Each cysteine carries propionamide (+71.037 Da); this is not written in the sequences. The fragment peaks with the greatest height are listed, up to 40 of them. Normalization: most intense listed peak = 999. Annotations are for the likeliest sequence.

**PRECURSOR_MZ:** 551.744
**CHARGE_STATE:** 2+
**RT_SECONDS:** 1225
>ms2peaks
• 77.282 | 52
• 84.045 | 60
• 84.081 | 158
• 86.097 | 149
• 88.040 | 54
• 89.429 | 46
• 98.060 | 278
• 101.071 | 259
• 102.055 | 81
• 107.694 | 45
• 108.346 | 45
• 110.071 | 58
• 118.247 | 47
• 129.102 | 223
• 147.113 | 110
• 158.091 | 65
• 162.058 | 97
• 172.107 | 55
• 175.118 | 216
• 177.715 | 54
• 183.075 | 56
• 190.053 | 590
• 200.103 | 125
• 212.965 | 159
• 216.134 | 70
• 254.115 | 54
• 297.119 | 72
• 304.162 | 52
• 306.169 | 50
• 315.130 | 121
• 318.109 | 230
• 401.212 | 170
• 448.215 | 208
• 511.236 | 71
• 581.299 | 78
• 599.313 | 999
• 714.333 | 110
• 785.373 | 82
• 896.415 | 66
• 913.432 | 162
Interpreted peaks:
175.118	y1 +R
304.162	y2 +E
401.212	y3 +P
599.313	y5 +PT
714.333	y6 +D
785.373	y7 +A
913.432	y8 +Q
190.053	b1 +[+42.0106]-M[+15.9949]
318.109	b2 +Q
158.091	y1-NH3
581.299	y5-H2O
896.415	y8-NH3
448.215	y8-H2O 2+
162.058	a1
172.107	int QA-CO
200.103	int QA
315.130	int QAD
84.045	immonium E-H2O
88.040	immonium D
101.071	immonium Q
102.055	immonium E
Best match: [+42.0106]-M[+15.9949]QADPTPER, near certain, 99%
Modifications: acetylation on the N-terminus and oxidation on M1 | Theoretical neutral mass: 1101.4761 Da | Matched intensity: 68% | Bonds covered: 7 of 8 | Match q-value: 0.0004 | Organism: Bos taurus | Order not fixed by the main ion series: P5-T6

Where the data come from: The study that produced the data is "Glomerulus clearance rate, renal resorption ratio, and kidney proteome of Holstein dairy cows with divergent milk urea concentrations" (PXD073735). Biological source: Bos taurus. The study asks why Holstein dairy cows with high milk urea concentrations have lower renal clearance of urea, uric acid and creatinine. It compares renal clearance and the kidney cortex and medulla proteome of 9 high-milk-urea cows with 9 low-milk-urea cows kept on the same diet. The sample: strain: German Holstein; material: kidney cortex and medulla; medium: total mixed ration, 15% crude protein. The digestion used trypsin. Note that the instrument was Q Exactive HF.